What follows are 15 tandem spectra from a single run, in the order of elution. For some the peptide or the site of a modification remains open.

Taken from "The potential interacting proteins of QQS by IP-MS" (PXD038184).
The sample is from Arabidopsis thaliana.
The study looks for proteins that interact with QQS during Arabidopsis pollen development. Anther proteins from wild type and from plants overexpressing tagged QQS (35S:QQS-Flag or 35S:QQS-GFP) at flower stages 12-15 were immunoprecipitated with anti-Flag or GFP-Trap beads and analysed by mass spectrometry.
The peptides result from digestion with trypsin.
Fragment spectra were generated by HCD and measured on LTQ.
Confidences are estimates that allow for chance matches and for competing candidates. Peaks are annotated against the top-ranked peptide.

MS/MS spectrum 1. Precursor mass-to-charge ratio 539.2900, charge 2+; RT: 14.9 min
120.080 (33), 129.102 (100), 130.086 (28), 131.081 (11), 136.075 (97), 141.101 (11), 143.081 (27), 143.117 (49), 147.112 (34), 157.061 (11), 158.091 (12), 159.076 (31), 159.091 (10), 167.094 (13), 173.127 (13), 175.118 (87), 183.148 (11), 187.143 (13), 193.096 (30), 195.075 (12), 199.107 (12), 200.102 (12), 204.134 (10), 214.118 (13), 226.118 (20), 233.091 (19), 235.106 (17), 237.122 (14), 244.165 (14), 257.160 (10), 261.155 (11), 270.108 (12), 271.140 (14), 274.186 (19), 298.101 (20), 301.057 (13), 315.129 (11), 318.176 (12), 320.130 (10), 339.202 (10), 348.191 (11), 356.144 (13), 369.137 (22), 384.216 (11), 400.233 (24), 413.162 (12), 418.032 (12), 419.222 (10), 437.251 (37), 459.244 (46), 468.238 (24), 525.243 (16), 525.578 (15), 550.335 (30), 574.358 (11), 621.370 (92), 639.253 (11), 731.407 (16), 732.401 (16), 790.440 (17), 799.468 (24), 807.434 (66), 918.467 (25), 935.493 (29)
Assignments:
m/z 175.118: y_1 +R
m/z 274.186: y_2 +V
m/z 437.251: y_3 +Y
m/z 550.335: y_4 +L
m/z 621.370: y_5 +A
m/z 807.434: y_6 +E[Carbamidomethyl]
m/z 935.493: y_7 +Q
m/z 143.081: b_2 +AA
m/z 271.140: b_3 +Q
m/z 158.091: y_1-17
m/z 257.160: y_2-17
m/z 918.467: y_7-17
m/z 459.244: y_7-18^2
m/z 348.191: internal ALY
m/z 136.075: immonium Y
Top hit: AAQE[Carbamidomethyl]ALYVR - 90%
Bond coverage: 7 of 8
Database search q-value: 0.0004
Measured neutral mass: 1076.565 Da

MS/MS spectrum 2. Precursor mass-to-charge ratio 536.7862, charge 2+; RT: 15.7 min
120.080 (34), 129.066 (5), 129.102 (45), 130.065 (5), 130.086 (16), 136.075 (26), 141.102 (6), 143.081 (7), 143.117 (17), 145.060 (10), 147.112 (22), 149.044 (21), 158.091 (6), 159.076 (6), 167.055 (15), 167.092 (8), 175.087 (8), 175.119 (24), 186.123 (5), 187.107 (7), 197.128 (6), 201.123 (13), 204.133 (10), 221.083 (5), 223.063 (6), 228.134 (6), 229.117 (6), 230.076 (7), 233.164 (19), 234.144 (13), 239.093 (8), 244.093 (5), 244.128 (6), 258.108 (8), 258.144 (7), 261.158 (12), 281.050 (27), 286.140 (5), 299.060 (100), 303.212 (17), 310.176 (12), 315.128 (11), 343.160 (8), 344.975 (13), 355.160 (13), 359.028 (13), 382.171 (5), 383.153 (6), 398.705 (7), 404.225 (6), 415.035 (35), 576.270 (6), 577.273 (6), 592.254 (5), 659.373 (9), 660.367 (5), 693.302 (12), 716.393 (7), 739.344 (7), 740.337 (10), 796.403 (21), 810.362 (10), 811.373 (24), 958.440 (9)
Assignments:
m/z 147.112: y_1 +K
m/z 204.133: y_2 +G
m/z 659.373: y_6
m/z 716.393: y_7 +G
m/z 143.081: b_2 +AA
m/z 258.108: b_3 +D
m/z 129.102: y_1-18
m/z 130.086: y_1-17
m/z 186.123: y_2-18
m/z 187.107: y_2-17
Top hit: AADVGAD[Carbamidomethyl]LVGK - 30%
Measured neutral mass: 1071.558 Da

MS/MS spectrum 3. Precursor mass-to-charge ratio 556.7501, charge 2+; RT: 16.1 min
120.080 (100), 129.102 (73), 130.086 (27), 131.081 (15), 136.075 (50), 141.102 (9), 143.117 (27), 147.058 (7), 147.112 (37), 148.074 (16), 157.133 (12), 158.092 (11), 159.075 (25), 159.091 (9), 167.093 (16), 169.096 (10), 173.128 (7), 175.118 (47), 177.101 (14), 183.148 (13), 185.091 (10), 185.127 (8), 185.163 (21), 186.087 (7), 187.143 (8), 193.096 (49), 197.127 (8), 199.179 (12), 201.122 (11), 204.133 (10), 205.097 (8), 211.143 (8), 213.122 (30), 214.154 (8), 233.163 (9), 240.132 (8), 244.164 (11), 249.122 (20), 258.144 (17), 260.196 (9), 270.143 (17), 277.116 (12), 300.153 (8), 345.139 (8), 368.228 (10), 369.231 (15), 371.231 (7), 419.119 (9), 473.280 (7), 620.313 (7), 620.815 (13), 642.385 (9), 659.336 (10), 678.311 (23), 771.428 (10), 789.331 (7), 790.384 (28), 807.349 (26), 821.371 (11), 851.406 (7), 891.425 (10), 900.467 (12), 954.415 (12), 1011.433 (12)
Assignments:
m/z 147.112: y_1 +K
m/z 260.196: y_2 +L
m/z 678.311: y_5 +C[Propionamide]DE
m/z 807.349: y_6 +E
m/z 954.415: y_7 +F
m/z 1011.433: y_8 +G
m/z 159.075: b_2 +TG
m/z 129.102: y_1-18
m/z 130.086: y_1-17
m/z 371.231: y_3-18
m/z 789.331: y_6-18
m/z 131.081: a_2
m/z 419.119: internal EC[Propionamide]D
m/z 120.080: immonium F
Top hit: TGFEC[Propionamide]DELK - 70%
Measured neutral mass: 1111.486 Da

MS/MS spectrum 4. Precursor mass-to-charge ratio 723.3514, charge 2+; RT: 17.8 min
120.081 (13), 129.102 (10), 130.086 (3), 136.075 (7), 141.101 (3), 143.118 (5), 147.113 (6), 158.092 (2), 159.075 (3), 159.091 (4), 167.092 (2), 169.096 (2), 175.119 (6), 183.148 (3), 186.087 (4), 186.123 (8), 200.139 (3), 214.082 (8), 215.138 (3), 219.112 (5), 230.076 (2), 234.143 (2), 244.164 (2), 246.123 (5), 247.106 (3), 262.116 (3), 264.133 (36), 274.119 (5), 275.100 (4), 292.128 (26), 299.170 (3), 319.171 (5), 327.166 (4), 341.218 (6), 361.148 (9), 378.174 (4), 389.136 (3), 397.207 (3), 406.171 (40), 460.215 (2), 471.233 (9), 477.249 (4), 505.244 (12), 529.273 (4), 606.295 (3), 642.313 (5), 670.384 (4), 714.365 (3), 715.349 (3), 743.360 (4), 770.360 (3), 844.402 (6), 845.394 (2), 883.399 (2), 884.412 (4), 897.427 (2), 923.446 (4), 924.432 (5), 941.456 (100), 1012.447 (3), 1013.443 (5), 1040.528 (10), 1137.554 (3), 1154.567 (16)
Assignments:
m/z 175.119: y_1 +R
m/z 319.171: y_3 +SG
m/z 642.313: y_5 +HW
m/z 743.360: y_6 +T
m/z 844.402: y_7 +T
m/z 1040.528: y_9 +VP
m/z 1154.567: y_10 +N
m/z 292.128: b_2 +[Carbamidomethyl]-SF
m/z 406.171: b_3 +N
m/z 505.244: b_4 +V
m/z 941.456: b_8
m/z 471.233: b_8^2
m/z 158.092: y_1-17
m/z 1137.554: y_10-17
m/z 274.119: b_2-18
m/z 923.446: b_8-18
m/z 924.432: b_8-17
m/z 264.133: a_2
m/z 378.174: a_3
m/z 477.249: a_4
m/z 262.116: internal FN
m/z 120.081: immonium F
m/z 159.091: immonium W
Top hit: [Carbamidomethyl]-SFNVPTTHWSGR - 70%
Measured neutral mass: 1444.688 Da

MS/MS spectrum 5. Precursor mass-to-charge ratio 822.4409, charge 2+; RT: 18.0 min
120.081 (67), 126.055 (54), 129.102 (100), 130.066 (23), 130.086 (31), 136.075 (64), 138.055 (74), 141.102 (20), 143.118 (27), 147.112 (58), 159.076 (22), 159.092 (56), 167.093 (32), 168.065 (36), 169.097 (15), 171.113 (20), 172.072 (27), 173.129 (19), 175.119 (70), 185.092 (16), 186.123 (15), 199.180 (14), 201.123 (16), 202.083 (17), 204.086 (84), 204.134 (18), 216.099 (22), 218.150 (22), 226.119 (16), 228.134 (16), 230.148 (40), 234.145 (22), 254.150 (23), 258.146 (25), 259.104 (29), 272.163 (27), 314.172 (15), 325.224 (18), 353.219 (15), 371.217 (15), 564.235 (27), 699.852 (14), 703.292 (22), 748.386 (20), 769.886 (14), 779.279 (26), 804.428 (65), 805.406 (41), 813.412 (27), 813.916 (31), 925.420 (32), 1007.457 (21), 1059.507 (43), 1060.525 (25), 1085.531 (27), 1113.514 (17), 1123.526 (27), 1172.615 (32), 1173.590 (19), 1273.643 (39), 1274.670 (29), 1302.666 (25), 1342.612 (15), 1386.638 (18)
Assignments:
m/z 147.112: y_1 +K
m/z 1059.507: y_9
m/z 1172.615: y_10 +L
m/z 1273.643: y_11 +T
m/z 171.113: b_2 +LG
m/z 272.163: b_3 +T
m/z 129.102: y_1-18
m/z 130.086: y_1-17
m/z 254.150: b_3-18
m/z 353.219: b_4-18
m/z 143.118: a_2
m/z 813.916: precursor-17^2
m/z 258.146: internal GTV
m/z 259.104: internal GNS
m/z 136.075: immonium Y
Top hit: LGTVTLGNSYH[Carbamidomethyl]SPLK - 35%
Measured neutral mass: 1642.867 Da

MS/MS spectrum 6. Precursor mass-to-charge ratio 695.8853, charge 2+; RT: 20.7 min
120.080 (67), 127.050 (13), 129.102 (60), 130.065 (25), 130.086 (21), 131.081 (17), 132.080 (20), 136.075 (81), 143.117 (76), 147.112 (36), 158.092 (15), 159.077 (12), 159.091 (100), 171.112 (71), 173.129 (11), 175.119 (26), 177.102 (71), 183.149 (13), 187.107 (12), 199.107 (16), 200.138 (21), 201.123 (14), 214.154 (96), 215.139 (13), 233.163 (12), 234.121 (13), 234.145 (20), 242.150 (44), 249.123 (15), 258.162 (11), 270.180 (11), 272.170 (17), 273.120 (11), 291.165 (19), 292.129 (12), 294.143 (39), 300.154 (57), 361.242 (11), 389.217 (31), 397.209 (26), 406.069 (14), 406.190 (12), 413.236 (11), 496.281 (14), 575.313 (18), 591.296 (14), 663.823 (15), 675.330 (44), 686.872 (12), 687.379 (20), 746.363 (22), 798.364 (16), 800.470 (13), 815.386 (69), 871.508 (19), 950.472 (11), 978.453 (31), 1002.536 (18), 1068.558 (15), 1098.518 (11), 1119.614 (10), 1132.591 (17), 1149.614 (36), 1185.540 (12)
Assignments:
m/z 175.119: y_1 +R
m/z 272.170: y_2 +P
m/z 687.379: y_6
m/z 800.470: y_7 +I
m/z 871.508: y_8 +A
m/z 1002.536: y_9 +M
m/z 1149.614: y_10 +F
m/z 575.313: y_10^2
m/z 242.150: b_2 +[Carbamidomethyl]-AI
m/z 389.217: b_3 +F
m/z 591.296: b_5 +MA
m/z 158.092: y_1-17
m/z 1132.591: y_10-17
m/z 214.154: a_2
m/z 686.872: precursor-18^2
m/z 120.080: immonium F
Top hit: [Carbamidomethyl]-AIFMAISATRPR - 70%
Measured neutral mass: 1389.756 Da

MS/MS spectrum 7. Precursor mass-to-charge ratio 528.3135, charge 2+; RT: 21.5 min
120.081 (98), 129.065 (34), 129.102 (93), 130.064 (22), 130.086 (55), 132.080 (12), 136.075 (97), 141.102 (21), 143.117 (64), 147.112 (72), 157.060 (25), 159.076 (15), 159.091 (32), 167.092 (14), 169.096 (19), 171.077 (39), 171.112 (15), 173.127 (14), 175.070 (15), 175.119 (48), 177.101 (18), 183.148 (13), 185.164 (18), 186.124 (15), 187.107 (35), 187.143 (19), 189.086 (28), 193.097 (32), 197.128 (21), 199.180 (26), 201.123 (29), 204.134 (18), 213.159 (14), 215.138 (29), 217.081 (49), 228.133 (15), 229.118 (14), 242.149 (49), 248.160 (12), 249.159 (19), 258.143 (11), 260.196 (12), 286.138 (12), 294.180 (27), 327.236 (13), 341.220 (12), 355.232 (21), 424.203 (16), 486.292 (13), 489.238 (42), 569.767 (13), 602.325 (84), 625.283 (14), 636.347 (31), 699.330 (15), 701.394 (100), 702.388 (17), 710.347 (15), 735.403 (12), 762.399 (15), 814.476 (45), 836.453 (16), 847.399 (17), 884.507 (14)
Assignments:
m/z 175.119: y_1 +R
m/z 489.238: y_4 +AE[Carbamidomethyl]G
m/z 602.325: y_5 +L
m/z 701.394: y_6 +V
m/z 814.476: y_7 +I
m/z 129.065: b_2 +AG
m/z 242.149: b_3 +I
m/z 355.232: b_4 +I
m/z 327.236: a_4
Top hit: AGIIVLAE[Carbamidomethyl]GR - 70%
Measured neutral mass: 1054.612 Da

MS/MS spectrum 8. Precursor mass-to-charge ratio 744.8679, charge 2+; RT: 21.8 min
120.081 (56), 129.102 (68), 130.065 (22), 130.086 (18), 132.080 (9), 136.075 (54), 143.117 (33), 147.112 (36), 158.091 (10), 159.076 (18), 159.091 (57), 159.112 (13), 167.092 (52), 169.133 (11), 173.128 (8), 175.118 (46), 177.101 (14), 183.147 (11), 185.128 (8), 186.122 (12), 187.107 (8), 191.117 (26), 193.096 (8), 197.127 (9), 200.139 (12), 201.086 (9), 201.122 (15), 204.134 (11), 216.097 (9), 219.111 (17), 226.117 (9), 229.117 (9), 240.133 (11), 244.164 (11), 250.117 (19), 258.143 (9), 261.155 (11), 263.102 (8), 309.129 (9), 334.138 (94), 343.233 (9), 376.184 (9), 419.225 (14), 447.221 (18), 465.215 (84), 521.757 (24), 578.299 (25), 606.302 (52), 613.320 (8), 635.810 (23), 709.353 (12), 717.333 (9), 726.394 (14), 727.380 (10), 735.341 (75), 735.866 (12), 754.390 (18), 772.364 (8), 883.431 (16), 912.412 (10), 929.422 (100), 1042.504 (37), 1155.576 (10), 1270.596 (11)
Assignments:
m/z 175.118: y_1 +R
m/z 606.302: y_5
m/z 735.341: y_6 +E
m/z 929.422: y_7 +H[Carbamidomethyl]
m/z 465.215: y_7^2
m/z 1042.504: y_8 +L
m/z 521.757: y_8^2
m/z 1155.576: y_9 +L
m/z 578.299: y_9^2
m/z 635.810: y_10^2 +D
m/z 709.353: y_11^2 +F
m/z 219.111: b_2 +AF
m/z 334.138: b_3 +D
m/z 447.221: b_4 +L
m/z 754.390: b_6 +LH[Carbamidomethyl]
m/z 883.431: b_7 +E
m/z 158.091: y_1-17
m/z 717.333: y_6-18
m/z 191.117: a_2
m/z 419.225: a_4
m/z 726.394: a_6
m/z 735.866: precursor-18^2
m/z 159.076: internal GT
m/z 201.122: internal DL-28
m/z 229.117: internal DL
m/z 263.102: internal FD
m/z 376.184: internal FDL
m/z 120.081: immonium F
Top hit: AFDLLH[Carbamidomethyl]EGTC[Carbamidomethyl]LR - 90%
Bond coverage: 8 of 11
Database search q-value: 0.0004
Measured neutral mass: 1487.721 Da

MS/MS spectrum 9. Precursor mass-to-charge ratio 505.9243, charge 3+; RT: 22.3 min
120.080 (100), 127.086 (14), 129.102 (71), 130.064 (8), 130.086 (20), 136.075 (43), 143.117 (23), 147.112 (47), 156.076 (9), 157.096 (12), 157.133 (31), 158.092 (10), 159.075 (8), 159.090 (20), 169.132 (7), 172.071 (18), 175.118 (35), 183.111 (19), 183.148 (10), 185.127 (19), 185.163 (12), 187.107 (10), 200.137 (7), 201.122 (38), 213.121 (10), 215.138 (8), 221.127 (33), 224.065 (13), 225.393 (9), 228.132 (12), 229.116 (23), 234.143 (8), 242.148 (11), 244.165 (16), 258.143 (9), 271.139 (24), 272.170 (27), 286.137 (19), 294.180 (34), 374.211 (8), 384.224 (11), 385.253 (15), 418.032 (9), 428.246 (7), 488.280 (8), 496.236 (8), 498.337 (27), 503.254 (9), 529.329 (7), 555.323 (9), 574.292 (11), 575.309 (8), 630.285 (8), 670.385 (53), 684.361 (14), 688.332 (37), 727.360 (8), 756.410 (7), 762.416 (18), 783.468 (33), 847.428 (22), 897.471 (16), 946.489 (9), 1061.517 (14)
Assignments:
m/z 175.118: y_1 +R
m/z 374.211: y_3 +QA
m/z 503.254: y_4 +E
m/z 574.292: y_5 +A
m/z 688.332: y_6 +N
m/z 172.071: b_2 +[Carbamidomethyl]-GG
m/z 271.139: b_3 +V
m/z 384.224: b_4 +I
m/z 630.285: b_6 +MD
m/z 158.092: y_1-17
Top hit: [Carbamidomethyl]-GGVIMDVVNAEQAR - 40%
Measured neutral mass: 1514.751 Da

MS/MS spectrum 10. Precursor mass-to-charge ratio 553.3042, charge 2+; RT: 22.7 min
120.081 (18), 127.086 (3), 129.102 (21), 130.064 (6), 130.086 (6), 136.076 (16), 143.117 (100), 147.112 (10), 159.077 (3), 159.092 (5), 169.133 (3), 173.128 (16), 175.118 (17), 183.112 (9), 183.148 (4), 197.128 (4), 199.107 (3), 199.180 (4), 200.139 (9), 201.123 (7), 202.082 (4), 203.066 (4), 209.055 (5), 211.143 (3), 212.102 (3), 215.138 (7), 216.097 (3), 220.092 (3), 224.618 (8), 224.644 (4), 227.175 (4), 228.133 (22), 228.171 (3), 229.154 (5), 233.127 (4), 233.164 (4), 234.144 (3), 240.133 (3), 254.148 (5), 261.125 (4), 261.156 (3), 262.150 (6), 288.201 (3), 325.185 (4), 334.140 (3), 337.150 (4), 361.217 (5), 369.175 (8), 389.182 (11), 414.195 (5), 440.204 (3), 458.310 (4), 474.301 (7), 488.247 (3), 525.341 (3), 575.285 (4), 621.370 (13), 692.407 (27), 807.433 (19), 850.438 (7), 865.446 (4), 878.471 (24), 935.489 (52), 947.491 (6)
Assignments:
m/z 175.118: y_1 +R
m/z 262.150: y_2 +S
m/z 361.217: y_3 +V
m/z 474.301: y_4 +L
m/z 621.370: y_5 +F
m/z 692.407: y_6 +A
m/z 807.433: y_7 +D
m/z 878.471: y_8 +A
m/z 935.489: y_9 +G
m/z 228.133: b_2 +[Carbamidomethyl]-LG
m/z 414.195: b_4 +AD
m/z 143.117: a_1
m/z 200.139: a_2
m/z 233.164: internal FL-28
m/z 261.156: internal FL
m/z 334.140: internal DAF
m/z 120.081: immonium F
Top hit: [Carbamidomethyl]-LGADAFLVSR - 85%
Bond coverage: 9 of 9
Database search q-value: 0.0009
Measured neutral mass: 1104.594 Da

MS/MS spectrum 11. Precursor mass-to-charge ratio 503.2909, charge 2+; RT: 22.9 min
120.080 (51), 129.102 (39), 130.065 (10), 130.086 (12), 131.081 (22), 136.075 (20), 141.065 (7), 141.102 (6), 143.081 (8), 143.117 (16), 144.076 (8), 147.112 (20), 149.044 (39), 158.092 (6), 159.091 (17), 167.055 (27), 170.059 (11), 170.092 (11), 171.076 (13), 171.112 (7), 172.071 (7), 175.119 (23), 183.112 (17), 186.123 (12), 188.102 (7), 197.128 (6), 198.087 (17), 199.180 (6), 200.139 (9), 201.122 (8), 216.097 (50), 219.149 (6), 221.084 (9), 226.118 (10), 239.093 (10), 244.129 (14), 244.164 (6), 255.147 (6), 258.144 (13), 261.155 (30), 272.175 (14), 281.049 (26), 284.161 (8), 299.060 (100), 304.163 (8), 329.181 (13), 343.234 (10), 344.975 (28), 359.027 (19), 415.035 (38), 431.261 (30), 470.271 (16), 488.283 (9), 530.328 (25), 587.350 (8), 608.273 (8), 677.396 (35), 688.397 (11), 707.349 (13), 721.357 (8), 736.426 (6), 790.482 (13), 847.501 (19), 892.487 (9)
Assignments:
m/z 147.112: y_1 +K
m/z 261.155: y_2 +N
m/z 431.261: y_4 +GL
m/z 530.328: y_5 +V
m/z 677.396: y_6 +F
m/z 790.482: y_7 +L
m/z 847.501: y_8 +G
m/z 216.097: b_2 +[Carbamidomethyl]-TG
m/z 329.181: b_3 +L
m/z 129.102: y_1-18
m/z 130.086: y_1-17
m/z 244.129: y_2-17
m/z 198.087: b_2-18
m/z 131.081: a_1
m/z 188.102: a_2
m/z 304.163: internal FVG
m/z 120.080: immonium F
Top hit: [Carbamidomethyl]-TGLFVGLNK - 90%
Bond coverage: 7 of 8
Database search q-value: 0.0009
Measured neutral mass: 1004.567 Da

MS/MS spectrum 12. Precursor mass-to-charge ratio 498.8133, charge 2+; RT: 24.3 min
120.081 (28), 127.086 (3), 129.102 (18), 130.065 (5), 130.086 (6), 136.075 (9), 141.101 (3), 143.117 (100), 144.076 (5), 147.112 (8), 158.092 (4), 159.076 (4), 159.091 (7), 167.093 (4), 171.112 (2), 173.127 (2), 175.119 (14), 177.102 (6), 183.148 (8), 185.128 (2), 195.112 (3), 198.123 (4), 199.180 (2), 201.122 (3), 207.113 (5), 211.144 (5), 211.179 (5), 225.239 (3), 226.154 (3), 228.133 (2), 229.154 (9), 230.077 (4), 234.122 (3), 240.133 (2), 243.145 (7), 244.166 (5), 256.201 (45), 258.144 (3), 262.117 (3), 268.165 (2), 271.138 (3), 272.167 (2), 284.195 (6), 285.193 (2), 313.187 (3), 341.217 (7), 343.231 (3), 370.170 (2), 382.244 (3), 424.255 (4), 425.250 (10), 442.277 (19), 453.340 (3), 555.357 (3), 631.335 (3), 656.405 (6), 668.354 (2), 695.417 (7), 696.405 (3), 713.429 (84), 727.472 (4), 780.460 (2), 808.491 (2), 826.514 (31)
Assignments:
m/z 175.119: y_1 +R
m/z 442.277: y_4 +PLG
m/z 656.405: y_6 +TI
m/z 713.429: y_7 +G
m/z 826.514: y_8 +L
m/z 171.112: b_1 +[Carbamidomethyl]-I
m/z 284.195: b_2 +L
m/z 341.217: b_3 +G
m/z 158.092: y_1-17
m/z 425.250: y_4-17
m/z 695.417: y_7-18
m/z 696.405: y_7-17
m/z 424.255: b_4-18
m/z 143.117: a_1
m/z 256.201: a_2
m/z 159.076: internal GT
m/z 183.148: internal IP-28
m/z 211.144: internal IP
m/z 268.165: internal PLG
Top hit: [Carbamidomethyl]-ILGTIPLGR - 80%
Measured neutral mass: 995.612 Da

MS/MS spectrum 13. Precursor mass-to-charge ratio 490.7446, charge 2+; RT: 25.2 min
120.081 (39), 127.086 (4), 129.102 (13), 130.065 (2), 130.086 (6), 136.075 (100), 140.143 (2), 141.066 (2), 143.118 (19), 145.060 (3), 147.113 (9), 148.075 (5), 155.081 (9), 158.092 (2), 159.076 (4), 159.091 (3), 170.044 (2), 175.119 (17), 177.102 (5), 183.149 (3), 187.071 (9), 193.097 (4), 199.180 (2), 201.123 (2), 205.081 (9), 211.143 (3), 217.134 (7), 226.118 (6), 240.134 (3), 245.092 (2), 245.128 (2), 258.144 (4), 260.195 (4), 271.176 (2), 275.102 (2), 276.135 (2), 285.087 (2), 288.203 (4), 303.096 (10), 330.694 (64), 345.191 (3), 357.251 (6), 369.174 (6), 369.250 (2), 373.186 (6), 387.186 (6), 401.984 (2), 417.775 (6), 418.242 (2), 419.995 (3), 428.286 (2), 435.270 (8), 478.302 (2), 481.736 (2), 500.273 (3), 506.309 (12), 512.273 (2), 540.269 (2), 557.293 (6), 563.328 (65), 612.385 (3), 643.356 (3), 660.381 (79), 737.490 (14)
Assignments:
m/z 175.119: y_1 +R
m/z 288.203: y_2 +I
m/z 435.270: y_3 +F
m/z 506.309: y_4 +A
m/z 563.328: y_5 +G
m/z 660.381: y_6 +P
m/z 330.694: y_6^2
m/z 158.092: y_1-17
m/z 271.176: y_2-17
m/z 418.242: y_3-17
m/z 643.356: y_6-17
m/z 303.096: b_2-18
m/z 481.736: precursor-18^2
m/z 127.086: internal PG-28
m/z 155.081: internal PG
m/z 226.118: internal PGA
m/z 276.135: internal GAF
m/z 373.186: internal PGAF
m/z 120.081: immonium F
m/z 136.075: immonium Y
Top hit: [Formyl]-EYPGAFIR - 85%
Bond coverage: 6 of 7
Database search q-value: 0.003
Measured neutral mass: 979.475 Da

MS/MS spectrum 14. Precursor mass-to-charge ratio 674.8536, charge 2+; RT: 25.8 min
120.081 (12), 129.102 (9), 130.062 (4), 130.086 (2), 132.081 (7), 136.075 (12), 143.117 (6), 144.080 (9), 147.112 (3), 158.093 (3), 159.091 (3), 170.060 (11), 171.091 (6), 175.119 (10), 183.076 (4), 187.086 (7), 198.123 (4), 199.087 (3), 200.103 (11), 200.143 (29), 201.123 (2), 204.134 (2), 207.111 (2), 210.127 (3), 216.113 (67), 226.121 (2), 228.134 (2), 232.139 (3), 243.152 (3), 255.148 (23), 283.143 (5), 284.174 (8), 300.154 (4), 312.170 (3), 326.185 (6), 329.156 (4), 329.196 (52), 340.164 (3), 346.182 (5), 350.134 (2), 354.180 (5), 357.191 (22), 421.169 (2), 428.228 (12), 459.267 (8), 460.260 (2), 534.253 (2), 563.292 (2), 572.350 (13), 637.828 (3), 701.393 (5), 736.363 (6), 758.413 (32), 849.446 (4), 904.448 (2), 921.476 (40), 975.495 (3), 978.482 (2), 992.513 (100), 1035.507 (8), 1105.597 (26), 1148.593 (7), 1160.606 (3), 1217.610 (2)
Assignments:
m/z 175.119: y_1 +R
m/z 232.139: y_2 +G
m/z 346.182: y_3 +N
m/z 459.267: y_4 +I
m/z 572.350: y_5 +I
m/z 701.393: y_6 +E
m/z 758.413: y_7 +G
m/z 921.476: y_8 +Y
m/z 992.513: y_9 +A
m/z 1105.597: y_10 +L
m/z 357.191: b_2 +[Carbamidomethyl]-WL
m/z 428.228: b_3 +A
m/z 158.093: y_1-17
m/z 329.156: y_3-17
m/z 904.448: y_8-17
m/z 975.495: y_9-17
m/z 216.113: a_1
m/z 329.196: a_2
m/z 228.134: internal IN
m/z 300.154: internal GEI
m/z 350.134: internal YGE
m/z 421.169: internal AYGE
m/z 136.075: immonium Y
m/z 159.091: immonium W
Top hit: [Carbamidomethyl]-WLAYGEIINGR - 85%
Bond coverage: 10 of 10
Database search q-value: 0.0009
Measured neutral mass: 1347.693 Da

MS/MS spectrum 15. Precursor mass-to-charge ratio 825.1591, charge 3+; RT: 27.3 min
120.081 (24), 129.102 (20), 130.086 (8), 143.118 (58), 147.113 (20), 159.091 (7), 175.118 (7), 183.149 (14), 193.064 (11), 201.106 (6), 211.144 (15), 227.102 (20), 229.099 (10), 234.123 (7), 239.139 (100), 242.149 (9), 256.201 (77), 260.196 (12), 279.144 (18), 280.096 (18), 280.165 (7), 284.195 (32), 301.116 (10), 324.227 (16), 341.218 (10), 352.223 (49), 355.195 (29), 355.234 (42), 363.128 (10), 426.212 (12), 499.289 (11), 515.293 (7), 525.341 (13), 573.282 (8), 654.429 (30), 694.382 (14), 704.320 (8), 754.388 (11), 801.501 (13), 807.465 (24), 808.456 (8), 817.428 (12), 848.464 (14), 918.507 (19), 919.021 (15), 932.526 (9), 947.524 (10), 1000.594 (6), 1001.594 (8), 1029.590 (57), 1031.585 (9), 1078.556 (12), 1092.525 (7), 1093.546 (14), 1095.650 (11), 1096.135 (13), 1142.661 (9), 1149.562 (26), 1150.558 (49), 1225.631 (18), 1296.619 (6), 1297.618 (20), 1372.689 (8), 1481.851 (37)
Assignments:
m/z 175.118: y_1 +R
m/z 654.429: y_6
m/z 801.501: y_7 +F
m/z 932.526: y_8 +M
m/z 1029.590: y_9 +P
m/z 515.293: y_9^2
m/z 1142.661: y_10 +L
m/z 1481.851: y_13 +PLE
m/z 1095.650: y_20^2
m/z 284.195: b_2 +[Carbamidomethyl]-LI
m/z 355.234: b_3 +A
m/z 525.341: b_5 +LG
m/z 143.118: a_1
m/z 256.201: a_2
m/z 242.149: internal ALG
m/z 355.195: internal PEK
m/z 120.081: immonium F
Top hit: [Carbamidomethyl]-LIALGLPEKPLELPMFPLVLGR - 40%
Measured neutral mass: 2472.455 Da